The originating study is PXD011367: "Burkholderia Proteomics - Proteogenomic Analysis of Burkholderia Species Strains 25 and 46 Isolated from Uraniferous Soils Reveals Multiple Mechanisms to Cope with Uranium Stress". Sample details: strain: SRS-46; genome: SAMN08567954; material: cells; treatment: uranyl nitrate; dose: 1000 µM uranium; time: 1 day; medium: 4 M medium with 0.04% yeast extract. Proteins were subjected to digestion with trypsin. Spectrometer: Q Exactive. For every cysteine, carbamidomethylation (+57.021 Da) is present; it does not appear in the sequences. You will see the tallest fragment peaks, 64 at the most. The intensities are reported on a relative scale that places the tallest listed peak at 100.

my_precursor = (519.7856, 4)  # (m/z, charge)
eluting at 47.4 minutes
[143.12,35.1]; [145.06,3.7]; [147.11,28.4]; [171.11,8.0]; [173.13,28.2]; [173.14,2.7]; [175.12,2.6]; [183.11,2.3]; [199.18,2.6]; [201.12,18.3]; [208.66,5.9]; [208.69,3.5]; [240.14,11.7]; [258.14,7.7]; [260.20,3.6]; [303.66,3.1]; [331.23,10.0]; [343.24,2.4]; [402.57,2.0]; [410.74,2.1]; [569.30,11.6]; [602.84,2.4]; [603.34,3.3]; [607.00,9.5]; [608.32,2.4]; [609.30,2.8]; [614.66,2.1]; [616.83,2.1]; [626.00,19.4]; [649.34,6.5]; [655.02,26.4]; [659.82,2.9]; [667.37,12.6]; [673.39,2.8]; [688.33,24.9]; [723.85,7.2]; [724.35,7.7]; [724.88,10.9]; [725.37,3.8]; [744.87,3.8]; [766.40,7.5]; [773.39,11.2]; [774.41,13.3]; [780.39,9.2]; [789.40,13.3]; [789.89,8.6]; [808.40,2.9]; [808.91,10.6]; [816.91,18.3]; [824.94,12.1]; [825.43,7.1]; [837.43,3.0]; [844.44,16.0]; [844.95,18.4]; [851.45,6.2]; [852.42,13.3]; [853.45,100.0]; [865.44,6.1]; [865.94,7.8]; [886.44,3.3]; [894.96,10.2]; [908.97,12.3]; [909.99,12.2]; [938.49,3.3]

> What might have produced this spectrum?
ISGLGTVDEIRDRAFDALK - 99%

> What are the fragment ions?
143.12 (internal GL-28) | 145.06 (internal SG) | 147.11 (y1) | 171.11 (internal GL) | 173.13 (a2) | 183.11 (b2-18) | 201.12 (b2) | 240.14 (b3-18) | 258.14 (b3) | 260.20 (y2) | 331.23 (y3) | 410.74 (y7^2+) | 569.30 (y15^3+) | 602.84 (y10^2+) | 603.34 (y10^2+ 13C) | 607.00 (y16^3+) | 626.00 (y17^3+) | 655.02 (y18^3+) | 667.37 (y11^2+) | 724.88 (y12^2+) | 725.37 (b8-18) | 774.41 (y13^2+) | 824.94 (y14^2+) | 844.44 (y15-18^2+) | 844.95 (y15-17^2+) | 853.45 (y15^2+) | 908.97 (b17^2+) | 909.99 (y16^2+) | 938.49 (y17^2+)

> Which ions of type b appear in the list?
b2, b3 and b17.